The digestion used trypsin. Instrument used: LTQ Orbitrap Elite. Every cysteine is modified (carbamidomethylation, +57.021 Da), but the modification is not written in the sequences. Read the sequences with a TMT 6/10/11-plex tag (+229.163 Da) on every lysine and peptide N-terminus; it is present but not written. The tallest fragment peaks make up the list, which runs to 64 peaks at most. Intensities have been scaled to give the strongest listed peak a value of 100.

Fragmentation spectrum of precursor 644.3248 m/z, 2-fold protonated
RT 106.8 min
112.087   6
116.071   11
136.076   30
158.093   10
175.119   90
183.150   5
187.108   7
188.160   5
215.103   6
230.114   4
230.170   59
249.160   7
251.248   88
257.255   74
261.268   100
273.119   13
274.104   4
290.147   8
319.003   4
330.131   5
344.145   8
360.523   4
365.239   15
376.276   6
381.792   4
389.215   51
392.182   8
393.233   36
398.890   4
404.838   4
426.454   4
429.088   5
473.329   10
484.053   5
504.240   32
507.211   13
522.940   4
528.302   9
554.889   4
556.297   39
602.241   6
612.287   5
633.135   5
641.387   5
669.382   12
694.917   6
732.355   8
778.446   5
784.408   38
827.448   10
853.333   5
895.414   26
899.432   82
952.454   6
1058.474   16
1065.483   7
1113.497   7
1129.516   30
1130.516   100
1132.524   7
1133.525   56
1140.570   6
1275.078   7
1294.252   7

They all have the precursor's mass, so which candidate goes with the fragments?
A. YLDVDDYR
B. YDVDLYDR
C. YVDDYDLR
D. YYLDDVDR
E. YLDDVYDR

D, sequence YYLDDVDR. Compare the matched b and y ions: 3 for A, 4 for B, 3 for C, 11 for D and 4 for E.

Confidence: secure
Assigned peaks: [(175.119, "y1 +R"), (290.147, "y2 +D"), (389.215, "y3 +V"), (504.240, "y4 +D"), (732.355, "y6 +LD"), (895.414, "y7 +Y"), (393.233, "b1 +Y"), (556.297, "b2 +Y"), (669.382, "b3 +L"), (784.408, "b4 +D"), (899.432, "b5 +D"), (158.093, "y1-NH3"), (273.119, "y2-NH3"), (602.241, "y5-NH3"), (365.239, "a1"), (528.302, "a2"), (641.387, "a3"), (187.108, "internal DV-CO"), (215.103, "internal DV"), (330.131, "internal DDV"), (344.145, "internal LDD"), (392.182, "internal YLD"), (507.211, "internal YLDD"), (112.087, "immonium R-NH3"), (136.076, "immonium Y"), (230.170, "tag ion")]